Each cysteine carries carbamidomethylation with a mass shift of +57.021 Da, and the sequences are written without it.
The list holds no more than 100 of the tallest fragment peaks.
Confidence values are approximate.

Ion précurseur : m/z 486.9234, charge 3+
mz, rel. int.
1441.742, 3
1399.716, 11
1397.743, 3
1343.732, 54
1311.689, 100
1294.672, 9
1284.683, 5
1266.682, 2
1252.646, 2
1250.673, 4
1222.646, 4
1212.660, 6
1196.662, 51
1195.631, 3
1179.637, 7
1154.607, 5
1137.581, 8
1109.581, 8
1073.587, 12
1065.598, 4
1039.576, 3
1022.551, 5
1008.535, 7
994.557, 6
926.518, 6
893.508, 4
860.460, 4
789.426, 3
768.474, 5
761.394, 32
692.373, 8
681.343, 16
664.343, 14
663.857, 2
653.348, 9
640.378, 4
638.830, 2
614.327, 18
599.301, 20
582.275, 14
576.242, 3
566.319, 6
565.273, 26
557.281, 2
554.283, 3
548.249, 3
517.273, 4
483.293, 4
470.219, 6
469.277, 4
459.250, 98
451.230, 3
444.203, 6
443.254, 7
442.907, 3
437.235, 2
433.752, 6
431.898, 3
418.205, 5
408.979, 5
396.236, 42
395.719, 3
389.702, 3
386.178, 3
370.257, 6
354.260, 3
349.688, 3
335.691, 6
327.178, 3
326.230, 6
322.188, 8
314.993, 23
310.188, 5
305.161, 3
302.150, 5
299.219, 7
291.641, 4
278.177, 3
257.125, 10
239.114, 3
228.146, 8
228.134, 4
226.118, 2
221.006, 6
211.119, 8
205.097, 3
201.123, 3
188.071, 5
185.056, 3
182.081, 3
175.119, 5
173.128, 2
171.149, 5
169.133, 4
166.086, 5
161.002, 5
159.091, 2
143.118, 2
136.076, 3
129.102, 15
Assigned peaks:
ion	m/z
y1 +F	166.09
y2 +R	322.19
y3 +E	451.23
y3(2+)	226.12
y4 +N	565.27
y5 +V	664.34
y6 +P	761.39
y7 +V	860.46
y9 +GR	1073.59
y11 +NR	1343.73
b3 +DNR	386.18
b5 +GR	599.30
b6(2+) +V	349.69
b9 +PVN	1008.54
b10 +E	1137.58
y2-17	305.16
y4-17	548.25
y10-17	1212.66
y11-17(2+)	663.86
b5-17	582.28
b5-17(2+)	291.64
b6-17	681.34
b7-17(2+)	389.70
b11-17(2+)	638.83
a10	1109.58
Top candidate: DNRGRVPVNERF, near certain, 99%
Modifications: none; Chemical formula: C61H99N23O19; Matched intensity: 28%; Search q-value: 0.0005

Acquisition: The sample was sourced from Caenorhabditis elegans. Digestion protease: chymotrypsin.